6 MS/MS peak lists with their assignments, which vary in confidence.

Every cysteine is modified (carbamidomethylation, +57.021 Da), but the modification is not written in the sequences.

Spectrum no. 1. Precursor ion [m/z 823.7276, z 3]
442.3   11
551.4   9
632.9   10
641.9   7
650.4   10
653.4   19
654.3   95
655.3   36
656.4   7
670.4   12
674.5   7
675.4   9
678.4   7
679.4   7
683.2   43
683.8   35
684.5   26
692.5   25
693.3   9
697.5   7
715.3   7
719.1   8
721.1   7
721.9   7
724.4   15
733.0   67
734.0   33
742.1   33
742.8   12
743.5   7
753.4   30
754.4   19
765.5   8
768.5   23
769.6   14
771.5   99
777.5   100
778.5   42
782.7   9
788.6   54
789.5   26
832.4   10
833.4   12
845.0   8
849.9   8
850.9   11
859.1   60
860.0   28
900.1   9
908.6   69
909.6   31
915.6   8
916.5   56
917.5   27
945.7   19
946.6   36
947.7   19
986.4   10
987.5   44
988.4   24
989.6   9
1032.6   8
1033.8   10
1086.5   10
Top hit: THIQDNHDGTYTVAYVPDVTGR[Label:13C(6)15N(4)]
Estimated confidence: 0.90
Other candidates: -
Calculated monoisotopic mass: 2468.1596 Da
Cleavages seen: 8 of 21
Source protein: Filamin-A (FLNA, P21333)
Taxon: Homo sapiens
What each peak is: y4+ (442.3), b11++ (641.9), y6+ (654.3), y6+ M+1 (655.3), b12++ (692.5), b13++ (742.1), b20+++ (743.5), y7+ (753.4), y7+ M+1 (754.4), b14-H2O++ (768.5), b14++ (777.5), b15-H2O++ (849.9), b15++ (859.1), b16++ (908.6), y8+ (916.5), y8+ M+1 (917.5), y9+ (987.5), y9+ M+1 (988.4), y10+ (1086.5)

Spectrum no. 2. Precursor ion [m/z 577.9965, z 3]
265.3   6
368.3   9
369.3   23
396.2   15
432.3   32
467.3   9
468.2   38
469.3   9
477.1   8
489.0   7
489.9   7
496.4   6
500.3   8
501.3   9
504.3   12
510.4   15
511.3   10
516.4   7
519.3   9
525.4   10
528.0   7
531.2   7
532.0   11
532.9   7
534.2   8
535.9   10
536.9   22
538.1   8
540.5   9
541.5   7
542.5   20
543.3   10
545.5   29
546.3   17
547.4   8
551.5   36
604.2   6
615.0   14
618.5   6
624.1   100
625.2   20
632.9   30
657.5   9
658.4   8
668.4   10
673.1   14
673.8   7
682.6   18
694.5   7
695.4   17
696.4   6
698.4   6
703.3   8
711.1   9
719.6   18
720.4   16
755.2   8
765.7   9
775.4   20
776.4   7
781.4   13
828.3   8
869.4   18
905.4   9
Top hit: K[Label:13C(6)15N(2)]TTTLSGTAPAAGVVPSR[Label:13C(6)15N(4)]
Estimated confidence: 0.70
Other candidates: -
What each peak is: y3+ (369.3), y9++ (432.3), y4+ (468.2), y4+ M+1 (469.3), b11-H2O++ (510.4), b11++ (519.3), b14++ (632.9), b15++ (682.6), y7+ (695.4), y7+ M+1 (696.4), b9+ (869.4)

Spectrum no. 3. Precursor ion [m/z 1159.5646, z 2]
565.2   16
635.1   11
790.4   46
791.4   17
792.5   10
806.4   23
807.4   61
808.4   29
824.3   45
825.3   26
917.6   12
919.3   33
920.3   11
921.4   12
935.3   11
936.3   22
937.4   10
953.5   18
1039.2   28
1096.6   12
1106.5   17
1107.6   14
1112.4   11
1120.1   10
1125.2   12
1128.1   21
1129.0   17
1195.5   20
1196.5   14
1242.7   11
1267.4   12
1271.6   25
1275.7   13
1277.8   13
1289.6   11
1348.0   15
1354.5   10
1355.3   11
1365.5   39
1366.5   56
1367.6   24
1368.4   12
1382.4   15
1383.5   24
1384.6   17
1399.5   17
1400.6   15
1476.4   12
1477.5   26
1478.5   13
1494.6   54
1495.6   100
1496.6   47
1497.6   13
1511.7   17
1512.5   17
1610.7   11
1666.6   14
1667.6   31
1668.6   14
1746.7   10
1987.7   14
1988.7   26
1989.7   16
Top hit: QLPFR[Label:13C(6)15N(4)]GDEGIFEESFIEER[Label:13C(6)15N(4)]
Estimated confidence: 0.90
Other candidates: -
Calculated monoisotopic mass: 2317.1130 Da
Cleavages seen: 7 of 18
Source protein: Sorting nexin-12 (SNX12, Q9UMY4)
Taxon: Homo sapiens
What each peak is: y6+ (790.4), y6+ M+1 (791.4), b7-H2O+ (806.4), b7-NH3+ (807.4), b7-NH3+ M+1 (808.4), b7+ (824.3), b7+ M+1 (825.3), y7+ (919.3), y7+ M+1 (920.3), b8-H2O+ (935.3), b8-NH3+ (936.3), b8-NH3+ M+1 (937.4), b8+ (953.5), y17++ (1039.2), b10-NH3+ (1106.5), b10-NH3+ M+1 (1107.6), y9+ (1195.5), y9+ M+1 (1196.5), y11+ (1365.5), b12-NH3+ (1382.4), b12+ (1399.5), b12+ M+1 (1400.6), y12+ (1494.6), b13-NH3+ (1511.7), b13-NH3+ M+1 (1512.5), y14+ (1666.6)

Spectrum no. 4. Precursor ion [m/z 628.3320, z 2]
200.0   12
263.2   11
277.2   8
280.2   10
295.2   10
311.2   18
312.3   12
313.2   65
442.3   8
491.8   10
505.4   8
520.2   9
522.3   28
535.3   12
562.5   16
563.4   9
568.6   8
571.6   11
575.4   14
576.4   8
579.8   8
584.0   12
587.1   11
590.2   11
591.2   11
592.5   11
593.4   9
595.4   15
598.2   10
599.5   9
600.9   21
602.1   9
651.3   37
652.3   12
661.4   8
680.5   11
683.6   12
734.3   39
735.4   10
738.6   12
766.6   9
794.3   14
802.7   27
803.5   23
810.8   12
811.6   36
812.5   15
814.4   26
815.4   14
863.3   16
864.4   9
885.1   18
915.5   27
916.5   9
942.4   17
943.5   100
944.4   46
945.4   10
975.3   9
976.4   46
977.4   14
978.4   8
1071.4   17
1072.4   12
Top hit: LR[Label:13C(6)15N(4)]LEEYEQR[Label:13C(6)15N(4)]
Estimated confidence: 0.99
Other candidates: -
Calculated monoisotopic mass: 1254.6471 Da
Cleavages seen: 7 of 8
Source protein: Microtubule-actin cross-linking factor 1, isoforms 1/2/3/4/5 (MACF1, Q9UPN3)
Taxon: Homo sapiens
What each peak is: b2-NH3+ (263.2), b2+ (280.2), y2+ (313.2), b4+ (522.3), b5+ (651.3), b5+ M+1 (652.3), y5+ (734.3), y5+ M+1 (735.4), b6+ (814.4), b6+ M+1 (815.4), y6+ (863.3), y6+ M+1 (864.4), a7+ (915.5), b7+ (943.5), b7+ M+1 (944.4), y7+ (976.4), y7+ M+1 (977.4), b8+ (1071.4), b8+ M+1 (1072.4)

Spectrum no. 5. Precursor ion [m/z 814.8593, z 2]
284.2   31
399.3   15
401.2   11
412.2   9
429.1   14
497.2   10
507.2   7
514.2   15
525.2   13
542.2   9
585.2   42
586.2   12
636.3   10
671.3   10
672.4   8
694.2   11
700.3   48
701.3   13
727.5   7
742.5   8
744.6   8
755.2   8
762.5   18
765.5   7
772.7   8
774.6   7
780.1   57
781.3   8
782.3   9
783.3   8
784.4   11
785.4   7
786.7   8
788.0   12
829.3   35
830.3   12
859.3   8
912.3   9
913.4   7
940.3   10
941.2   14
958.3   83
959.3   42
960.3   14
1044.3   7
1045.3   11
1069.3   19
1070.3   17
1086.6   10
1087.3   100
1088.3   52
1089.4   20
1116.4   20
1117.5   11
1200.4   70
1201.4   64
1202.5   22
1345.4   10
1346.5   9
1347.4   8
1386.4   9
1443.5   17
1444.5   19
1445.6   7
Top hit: GQGWLEEEDGEDVR[Label:13C(6)15N(4)]
Estimated confidence: 0.99
Other candidates: -
Calculated monoisotopic mass: 1627.6990 Da
Cleavages seen: 10 of 13
Source protein: Myosin light chain kinase, smooth muscle (MYLK, Q15746)
Taxon: Homo sapiens
What each peak is: y2+ (284.2), y3+ (399.3), a4+ (401.2), b4-NH3+ (412.2), b4+ (429.1), a5+ (514.2), b5-NH3+ (525.2), b5+ (542.2), y5+ (585.2), y5+ M+1 (586.2), b6+ (671.3), y6+ (700.3), y6+ M+1 (701.3), b7-H2O+ (782.3), y7+ (829.3), y7+ M+1 (830.3), b8-NH3+ (912.3), y8+ (958.3), y8+ M+1 (959.3), b9+ (1044.3), y9-H2O+ (1069.3), y9+ (1087.3), y9+ M+1 (1088.3), y10+ (1200.4), y10+ M+1 (1201.4), b12+ (1345.4), b12+ M+1 (1346.5), y12+ (1443.5), b13+ (1444.5), b13+ M+1 (1445.6)

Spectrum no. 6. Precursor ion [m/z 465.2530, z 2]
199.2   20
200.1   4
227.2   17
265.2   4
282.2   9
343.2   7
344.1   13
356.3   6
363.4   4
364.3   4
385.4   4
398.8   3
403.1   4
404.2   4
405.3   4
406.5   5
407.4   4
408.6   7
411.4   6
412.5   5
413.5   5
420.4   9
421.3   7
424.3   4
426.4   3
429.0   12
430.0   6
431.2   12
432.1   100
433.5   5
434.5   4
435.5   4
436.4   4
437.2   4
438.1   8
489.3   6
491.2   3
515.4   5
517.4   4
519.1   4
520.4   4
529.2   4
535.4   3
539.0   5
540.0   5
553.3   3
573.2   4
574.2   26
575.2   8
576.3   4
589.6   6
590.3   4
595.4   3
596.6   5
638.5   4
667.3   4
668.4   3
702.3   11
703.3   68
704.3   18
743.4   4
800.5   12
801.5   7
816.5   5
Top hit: LLEYEPR[Label:13C(6)15N(4)]
Estimated confidence: 0.99
Other candidates: -
Calculated monoisotopic mass: 928.4894 Da
Cleavages seen: 4 of 6
Source protein: Vacuolar protein sorting-associated protein 16 homolog (VPS16, Q9H269)
Taxon: Homo sapiens
What each peak is: a2+ (199.2), b2+ (227.2), y2-NH3+ (265.2), y2+ (282.2), b3+ (356.3), y4+ (574.2), y4+ M+1 (575.2), y5+ (703.3), y5+ M+1 (704.3), y6+ (816.5)

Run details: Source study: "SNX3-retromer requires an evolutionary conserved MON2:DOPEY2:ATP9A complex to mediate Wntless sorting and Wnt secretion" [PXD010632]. Sample: Homo sapiens. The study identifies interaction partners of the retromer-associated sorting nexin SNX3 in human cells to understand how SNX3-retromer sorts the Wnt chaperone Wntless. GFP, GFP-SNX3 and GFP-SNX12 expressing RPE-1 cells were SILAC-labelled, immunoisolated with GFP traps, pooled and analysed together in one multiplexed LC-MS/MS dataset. SILAC-labelled (light/medium/heavy) RPE-1 cells lysed in NP40 buffer; GFP nanotrap immunoisolation; pooled beads eluted in LDS buffer; SDS-PAGE separation; LC-MS/MS on LTQ Orbitrap Velos. The sample: strain: RPE-1; material: cell lysate; extract: GFP nanotrap immunoprecipitation; silac channels: GFP (light), GFP-SNX3 (medium), GFP-SNX12 (heavy). Proteins were proteolysed with trypsin. Instrument and fragmentation method: LTQ Orbitrap Velos, CID. MS2 resolution: low (0.5 m/z tolerance).